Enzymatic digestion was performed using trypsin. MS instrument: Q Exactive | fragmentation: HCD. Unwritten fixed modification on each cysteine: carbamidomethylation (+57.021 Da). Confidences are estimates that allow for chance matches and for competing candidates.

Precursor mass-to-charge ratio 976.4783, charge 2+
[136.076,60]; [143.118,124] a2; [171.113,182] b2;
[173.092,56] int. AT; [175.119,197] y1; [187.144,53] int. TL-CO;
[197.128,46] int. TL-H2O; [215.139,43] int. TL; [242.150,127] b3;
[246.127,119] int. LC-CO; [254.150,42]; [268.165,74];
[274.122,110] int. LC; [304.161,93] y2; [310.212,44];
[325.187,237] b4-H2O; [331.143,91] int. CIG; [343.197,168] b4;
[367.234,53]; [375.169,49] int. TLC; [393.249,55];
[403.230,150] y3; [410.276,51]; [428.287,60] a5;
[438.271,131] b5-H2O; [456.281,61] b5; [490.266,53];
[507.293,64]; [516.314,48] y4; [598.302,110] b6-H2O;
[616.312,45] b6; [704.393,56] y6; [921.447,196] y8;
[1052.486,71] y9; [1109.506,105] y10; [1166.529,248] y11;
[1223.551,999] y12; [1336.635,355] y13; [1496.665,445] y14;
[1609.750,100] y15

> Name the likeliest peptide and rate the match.
- GLATLCIGGGMGCSTIVER: 99%

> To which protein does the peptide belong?
Acetyl-CoA acetyltransferase (ROSINTL182_05039, C7G582), residues 381 to 399 (other genes whose proteins hold it: 1).